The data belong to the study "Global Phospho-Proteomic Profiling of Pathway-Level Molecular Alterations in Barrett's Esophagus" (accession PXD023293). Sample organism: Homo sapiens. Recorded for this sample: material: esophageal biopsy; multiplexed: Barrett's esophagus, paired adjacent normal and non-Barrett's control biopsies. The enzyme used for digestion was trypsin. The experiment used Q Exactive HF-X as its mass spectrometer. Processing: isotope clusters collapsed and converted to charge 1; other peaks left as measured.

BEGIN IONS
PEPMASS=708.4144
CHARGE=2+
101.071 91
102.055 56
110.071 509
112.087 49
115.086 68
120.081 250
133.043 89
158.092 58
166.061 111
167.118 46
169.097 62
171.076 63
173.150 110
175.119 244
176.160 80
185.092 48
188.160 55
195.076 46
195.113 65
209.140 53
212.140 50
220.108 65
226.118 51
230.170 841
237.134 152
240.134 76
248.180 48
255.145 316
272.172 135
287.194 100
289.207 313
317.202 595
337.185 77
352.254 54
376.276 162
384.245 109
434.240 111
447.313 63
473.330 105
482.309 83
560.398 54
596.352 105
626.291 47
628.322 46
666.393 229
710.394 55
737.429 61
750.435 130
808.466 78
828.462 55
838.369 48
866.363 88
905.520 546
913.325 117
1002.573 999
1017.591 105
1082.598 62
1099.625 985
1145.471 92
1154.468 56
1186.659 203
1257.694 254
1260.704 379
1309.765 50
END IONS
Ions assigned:
175.119  y1 +R
272.172  y2 +P
482.309  y4 +PL
666.393  y6 +PS
737.429  y7 +A
808.466  y8 +A
905.520  y9 +P
1002.573  y10 +P
1099.625  y11 +P
317.202  b1 +(tmt)-S
750.435  b6
158.092  y1-NH3
255.145  y2-NH3
1082.598  y11-NH3
289.207  a1
167.118  PP-CO internal
169.097  PA internal
185.092  PS internal
195.113  PP internal
240.134  PAA internal
337.185  PPAA internal
434.240  PPPAA internal
112.087  Imm-R-NH3
230.170  tag ion
Top candidate: (tmt)-SPPPAAPSPLPR, probability 99%
Elemental formula: C62[13C]4H107N16[15N]O17
Monoisotopic mass: 1414.8135 Da
Mass error: +0.5 ppm
Matched intensity: 59%
Cleavages seen: 9 of 11
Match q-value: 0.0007
Protein match: B-cell linker protein (BLNK, Q8WV28)
Neutral mass: 1414.814 Da